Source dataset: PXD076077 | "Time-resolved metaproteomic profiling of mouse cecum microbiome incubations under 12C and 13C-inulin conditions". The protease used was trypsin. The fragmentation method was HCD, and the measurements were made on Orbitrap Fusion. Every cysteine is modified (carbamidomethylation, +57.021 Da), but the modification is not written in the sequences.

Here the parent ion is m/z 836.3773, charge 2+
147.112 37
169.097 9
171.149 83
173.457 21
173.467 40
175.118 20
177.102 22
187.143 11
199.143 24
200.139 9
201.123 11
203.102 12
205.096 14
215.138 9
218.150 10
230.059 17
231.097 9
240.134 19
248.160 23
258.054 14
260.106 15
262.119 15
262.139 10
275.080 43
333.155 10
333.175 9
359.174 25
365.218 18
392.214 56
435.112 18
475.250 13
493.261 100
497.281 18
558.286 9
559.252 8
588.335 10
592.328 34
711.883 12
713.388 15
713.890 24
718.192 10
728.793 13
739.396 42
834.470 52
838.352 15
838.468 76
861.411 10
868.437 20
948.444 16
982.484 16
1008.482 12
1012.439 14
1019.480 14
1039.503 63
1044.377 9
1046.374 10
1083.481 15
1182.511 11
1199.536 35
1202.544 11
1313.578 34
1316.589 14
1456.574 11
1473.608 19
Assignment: VVCNCGNEFVTGSTK, 0.99
Molecular formula: C68H110N20O25S2; Monoisotopic mass: 1670.7392 Da; Precursor mass error: +0.5 ppm; Explained intensity: 53%; Bonds covered: 12 of 14; Residues whose order the peaks leave open: G12-S13
Peak identities: 493.261: y5, 171.149: a2, 1039.503: y10, 392.214: y4, 275.080: internal CN, 739.396: y7, 147.112: y1, 1199.536: y11, 1313.578: y12, 592.328: y6, 359.174: b3, 199.143: b2, 248.160: y2, 868.437: y8, 1473.608: y13, 435.112: internal CNC, 982.484: y9, 260.106: internal VC, 728.793: y13-NH3++, 475.250: y5-H2O, 1182.511: y11-NH3, 201.123: internal VT, 1456.574: y13-NH3